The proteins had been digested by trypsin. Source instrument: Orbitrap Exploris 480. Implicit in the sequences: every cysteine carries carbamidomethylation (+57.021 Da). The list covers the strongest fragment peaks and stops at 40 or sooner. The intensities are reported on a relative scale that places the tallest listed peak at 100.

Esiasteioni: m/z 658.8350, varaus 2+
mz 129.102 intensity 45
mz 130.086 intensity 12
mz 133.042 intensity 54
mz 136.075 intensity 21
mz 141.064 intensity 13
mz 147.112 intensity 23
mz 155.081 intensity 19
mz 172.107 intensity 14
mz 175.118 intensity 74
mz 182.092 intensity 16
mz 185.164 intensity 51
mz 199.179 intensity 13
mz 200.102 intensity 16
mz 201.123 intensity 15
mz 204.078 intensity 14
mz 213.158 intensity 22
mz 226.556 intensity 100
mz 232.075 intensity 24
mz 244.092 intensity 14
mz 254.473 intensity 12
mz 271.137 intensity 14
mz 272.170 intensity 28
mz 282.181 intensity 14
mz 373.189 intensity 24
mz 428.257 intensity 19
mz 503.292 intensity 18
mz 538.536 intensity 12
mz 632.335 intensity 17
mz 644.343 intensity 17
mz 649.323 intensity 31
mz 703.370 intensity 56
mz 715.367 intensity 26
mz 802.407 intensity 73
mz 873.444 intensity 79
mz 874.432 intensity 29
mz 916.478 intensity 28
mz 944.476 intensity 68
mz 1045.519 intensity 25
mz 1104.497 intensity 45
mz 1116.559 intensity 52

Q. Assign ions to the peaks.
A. 175.118 is y1 | 272.170 is y2 | 428.257 is y4 | 644.343 is y6 | 715.367 is y7 | 802.407 is y8 | 873.444 is y9 | 944.476 is y10 | 1104.497 is y11 | 213.158 is b2 | 373.189 is b3 | 1045.519 is b11 | 185.164 is a2 | 204.078 is internal-CA-28 | 232.075 is internal-CA | 133.042 is immonium C(cam)

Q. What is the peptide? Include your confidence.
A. VLCAASASEGVPR
Confidence: 99%
Other possibilities: -
Looks chimeric with: QAAENVAESLQR, charge 2, m/z 658.34; its peaks: 200.102 is b2 | 271.137 is b3 | 503.292 is y4 | 632.335 is y5 | 703.370 is y6 | 916.478 is y8 | 1116.559 is y10